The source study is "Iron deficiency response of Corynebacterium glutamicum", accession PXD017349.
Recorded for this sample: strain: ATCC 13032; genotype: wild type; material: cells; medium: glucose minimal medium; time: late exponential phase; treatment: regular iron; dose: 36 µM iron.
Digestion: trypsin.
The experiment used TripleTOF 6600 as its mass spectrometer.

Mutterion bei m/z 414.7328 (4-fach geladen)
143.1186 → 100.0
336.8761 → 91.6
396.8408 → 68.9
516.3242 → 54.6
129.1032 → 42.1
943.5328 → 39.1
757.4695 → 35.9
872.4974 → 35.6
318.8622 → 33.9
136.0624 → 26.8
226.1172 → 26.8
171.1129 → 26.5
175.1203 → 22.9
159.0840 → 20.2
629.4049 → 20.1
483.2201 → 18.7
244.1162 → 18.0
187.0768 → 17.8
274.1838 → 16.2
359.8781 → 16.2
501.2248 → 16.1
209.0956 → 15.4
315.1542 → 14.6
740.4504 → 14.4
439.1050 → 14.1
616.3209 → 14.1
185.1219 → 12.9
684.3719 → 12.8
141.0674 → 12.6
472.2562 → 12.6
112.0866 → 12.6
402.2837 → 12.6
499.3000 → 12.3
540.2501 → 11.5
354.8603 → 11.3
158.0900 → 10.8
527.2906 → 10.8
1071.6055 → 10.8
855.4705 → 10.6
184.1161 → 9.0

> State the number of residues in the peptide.
Its length is 15 residues.

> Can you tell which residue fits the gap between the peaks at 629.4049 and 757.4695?
Difference 128.0646, in line with glutamine (Q) (residue mass 128.0586).

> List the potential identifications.
GLLGEDKADQINKVR
Confidence in the match: 99%

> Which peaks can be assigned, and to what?
y1 at 175.1203, y2 at 274.1838, y3 at 402.2837, y4 at 516.3242, y5 at 629.4049, y6 at 757.4695, y7 at 872.4974, y8 at 943.5328, b2 at 171.1129, y1-NH3 at 158.0900, y4-NH3 at 499.3000, y6-NH3 at 740.4504, y7-NH3 at 855.4705, a2 at 143.1186, R-NH3 immonium at 112.0866

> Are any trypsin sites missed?
2, namely after K7 and K13.

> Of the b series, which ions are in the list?
b2.

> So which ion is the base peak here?
m/z 143.1186, ion a2, the first 2 residues (GL), charge 1+, minus CO.

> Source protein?
Uncharacterized protein (Cgl0969, Q8NRS6), residues 66 to 80.